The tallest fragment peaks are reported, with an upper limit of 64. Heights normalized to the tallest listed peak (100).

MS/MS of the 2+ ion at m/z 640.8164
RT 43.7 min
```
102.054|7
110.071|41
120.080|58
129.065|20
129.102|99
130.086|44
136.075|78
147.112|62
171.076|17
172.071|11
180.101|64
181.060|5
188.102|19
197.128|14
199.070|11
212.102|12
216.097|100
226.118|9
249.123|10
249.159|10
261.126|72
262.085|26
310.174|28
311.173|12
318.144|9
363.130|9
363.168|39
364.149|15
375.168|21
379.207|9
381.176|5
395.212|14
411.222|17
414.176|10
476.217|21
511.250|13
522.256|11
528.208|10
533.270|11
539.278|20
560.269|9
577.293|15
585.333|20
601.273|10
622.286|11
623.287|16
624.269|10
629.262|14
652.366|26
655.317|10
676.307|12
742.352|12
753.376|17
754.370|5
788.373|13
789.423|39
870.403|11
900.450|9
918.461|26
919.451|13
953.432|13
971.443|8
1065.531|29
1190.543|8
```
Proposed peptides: {"TNFEHLQTYK": 0.99}
Formula: C58H85N15O18
Theoretical neutral mass: 1279.6197 Da
Precursor mass error: -1.1 ppm
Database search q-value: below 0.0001
From protein: GPR158/179 extracellular domain-containing protein (MEDL_55765, A0A8S3UBG0)
Location: 647-656
Protein's organism: Mytilus edulis
Neutral mass: 1279.618 Da
Annotated peaks:
```
102.054|7 "Imm-E"
110.071|41 "Imm-H"
120.080|58 "Imm-F"
129.065|20 "?"
129.102|99 "y1-H2O"
130.086|44 "y1-NH3"
136.075|78 "Imm-Y"
147.112|62 "y1"
171.076|17 "?"
172.071|11 "?"
180.101|64 "?"
181.060|5 "?"
188.102|19 "a2"
197.128|14 "?"
199.070|11 "b2-NH3"
212.102|12 "?"
216.097|100 "b2"
226.118|9 "?"
249.123|10 "?"
249.159|10 "?"
261.126|72 "?"
262.085|26 "?"
310.174|28 "y2"
311.173|12 "?"
318.144|9 "?"
363.130|9 "?"
363.168|39 "b3"
364.149|15 "?"
375.168|21 "?"
379.207|9 "internal-HLQ"
381.176|5 "?"
395.212|14 "y6^2+"
411.222|17 "y3"
414.176|10 "internal-FEH"
476.217|21 "?"
511.250|13 "?"
522.256|11 "y4-NH3"
528.208|10 "?"
533.270|11 "y8^2+"
539.278|20 "y4"
560.269|9 "?"
577.293|15 "?"
585.333|20 "?"
601.273|10 "a5"
622.286|11 "?"
623.287|16 "?"
624.269|10 "?"
629.262|14 "b5"
652.366|26 "y5"
655.317|10 "?"
676.307|12 "?"
742.352|12 "b6"
753.376|17 "?"
754.370|5 "?"
788.373|13 "?"
789.423|39 "y6"
870.403|11 "b7"
900.450|9 "y7-H2O"
918.461|26 "y7"
919.451|13 "?"
953.432|13 "b8-H2O"
971.443|8 "b8"
1065.531|29 "y8"
1190.543|8 "?"
```

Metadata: The sample is from Mytilus edulis. Sample conditions: material: digestive gland mitochondria; extract: phosphoprotein enrichment; treatment: normoxic control. Proteins were cut into peptides with trypsin. The data come from Q Exactive.